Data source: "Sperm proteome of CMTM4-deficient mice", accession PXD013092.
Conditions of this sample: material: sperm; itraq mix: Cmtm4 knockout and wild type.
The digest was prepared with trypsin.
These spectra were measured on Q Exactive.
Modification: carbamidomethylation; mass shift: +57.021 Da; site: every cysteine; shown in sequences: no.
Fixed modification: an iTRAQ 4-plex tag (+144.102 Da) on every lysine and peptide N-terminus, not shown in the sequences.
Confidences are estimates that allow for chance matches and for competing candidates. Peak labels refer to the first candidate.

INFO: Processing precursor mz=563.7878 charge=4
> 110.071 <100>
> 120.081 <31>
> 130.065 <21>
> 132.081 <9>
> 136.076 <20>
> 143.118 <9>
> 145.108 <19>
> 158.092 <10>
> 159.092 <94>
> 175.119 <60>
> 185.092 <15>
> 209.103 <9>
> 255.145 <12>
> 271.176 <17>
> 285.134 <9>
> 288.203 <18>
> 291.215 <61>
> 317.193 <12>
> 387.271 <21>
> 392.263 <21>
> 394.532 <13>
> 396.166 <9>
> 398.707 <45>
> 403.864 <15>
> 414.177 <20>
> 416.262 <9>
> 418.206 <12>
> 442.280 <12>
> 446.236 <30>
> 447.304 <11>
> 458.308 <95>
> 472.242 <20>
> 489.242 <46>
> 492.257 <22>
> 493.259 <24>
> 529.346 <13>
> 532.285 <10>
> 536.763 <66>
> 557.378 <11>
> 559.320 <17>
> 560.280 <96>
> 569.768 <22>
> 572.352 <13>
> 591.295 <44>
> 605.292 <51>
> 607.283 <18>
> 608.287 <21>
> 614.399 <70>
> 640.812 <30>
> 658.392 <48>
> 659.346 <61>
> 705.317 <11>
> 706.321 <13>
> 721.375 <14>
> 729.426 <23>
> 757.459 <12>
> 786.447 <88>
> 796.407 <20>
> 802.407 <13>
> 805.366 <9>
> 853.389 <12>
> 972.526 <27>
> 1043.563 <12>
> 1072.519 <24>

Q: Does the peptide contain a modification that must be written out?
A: No, none.

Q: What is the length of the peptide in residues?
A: 20 residues long.

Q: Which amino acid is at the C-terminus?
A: Arginine, written R.

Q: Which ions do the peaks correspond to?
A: y1 +R 175.12 | y2 +L 288.20 | y3 +V 387.27 | y4 +A 458.31 | y5 +V 557.38 | y6 +G 614.40 | y7 +D 729.43 | y8 +G 786.45 | y9 +W 972.53 | y10 +A 1043.56 | b3 +DGT 418.21 | b4 +A 489.24 | b5 +A 560.28 | b6 +V 659.35 | b7 +H 796.41 | b7^2 398.71 | b8^2 +F 472.24 | b9 +E 1072.52 | b9^2 536.76 | b10^2 +H 605.29 | b10^3 403.86 | b11^2 +A 640.81 | y1-NH3 158.09 | y2-NH3 271.18 | a5 532.29 | int(HA) 209.10 | int(HF) 285.13 | int(HFE-H2O) 396.17 | int(HFE) 414.18 | H immonium 110.07 | F immonium 120.08 | W immonium 159.09 | whole tag 145.11

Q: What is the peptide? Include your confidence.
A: {"DGTAAVHFEHAWGDGVAVLR": "near certain"}

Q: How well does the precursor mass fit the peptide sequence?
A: Theoretical m/z 563.7887; mass error -1.6 ppm.

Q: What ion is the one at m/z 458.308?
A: Ion: y4. m/z: 458.308. Corresponds to the last 4 residues (AVLR), charge 1+.

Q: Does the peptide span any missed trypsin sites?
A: None.

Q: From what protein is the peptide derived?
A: Carnitine O-palmitoyltransferase 2, mitochondrial (Cpt2, P52825), residues 363 to 382.